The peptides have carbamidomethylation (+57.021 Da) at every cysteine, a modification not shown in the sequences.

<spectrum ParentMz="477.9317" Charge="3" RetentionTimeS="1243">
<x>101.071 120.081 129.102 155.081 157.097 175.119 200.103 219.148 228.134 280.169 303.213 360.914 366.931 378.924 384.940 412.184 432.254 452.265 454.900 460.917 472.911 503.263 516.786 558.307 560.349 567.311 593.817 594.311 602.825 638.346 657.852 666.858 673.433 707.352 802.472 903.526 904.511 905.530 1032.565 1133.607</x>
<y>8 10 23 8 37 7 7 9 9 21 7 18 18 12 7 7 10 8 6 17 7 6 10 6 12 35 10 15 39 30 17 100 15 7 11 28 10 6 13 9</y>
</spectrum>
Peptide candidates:
- VGAATETELKERK (99%)
PTMs: none
Calculated mass: 1430.7729 Da
Precursor error: +0.3 ppm
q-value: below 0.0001
Protein: Chaperonin GroEL (groEL, A0ABM5LTA9)
Position in protein: 379-391
Taxon: Bacillus atrophaeus
Precursor neutral mass: 1430.773 Da
Matched peaks:
129.10,a2
157.10,b2
200.10,int(GAA)
228.13,b3
303.21,y2
432.25,y3
452.27,y7²⁺
516.79,y8²⁺
558.31,y9-H2O²⁺
560.35,y4
567.31,y9²⁺
593.82,y10-H2O²⁺
594.31,y10-NH3²⁺
602.83,y10²⁺
638.35,y11²⁺
657.85,y12-H2O²⁺
666.86,y12²⁺
673.43,y5
802.47,y6
903.53,y7
1032.57,y8
1133.61,y9

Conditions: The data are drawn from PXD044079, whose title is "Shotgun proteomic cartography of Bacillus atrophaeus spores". The analysed material came from Bacillus atrophaeus ATCC 9372. The protein sample was treated with trypsin for digestion. For these measurements the instrument was Q Exactive HF.